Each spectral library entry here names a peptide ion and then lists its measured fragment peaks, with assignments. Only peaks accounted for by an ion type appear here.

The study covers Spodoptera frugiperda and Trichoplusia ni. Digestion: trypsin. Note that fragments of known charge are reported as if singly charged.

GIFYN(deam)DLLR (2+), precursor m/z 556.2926
941.474 78.8 (y7)
794.406 91.1 (y6)
631.341 100.0 (y5)
614.319 3.8 (y5-NH3)
613.335 1.8 (y5-H2O)
516.316 25.0 (y4)
401.288 20.9 (y3)
344.144 5.4 (internal N(deam)DL)
318.180 11.0 (b3)
311.139 4.7 (internal FY)
283.144 29.2 (internal FY-CO)
175.120 8.5 (y1)
171.113 11.3 (b2)
143.118 50.0 (a2)
136.076 14.8 (Imm-Y)
120.081 54.9 (Imm-F)
P(correct): 0.99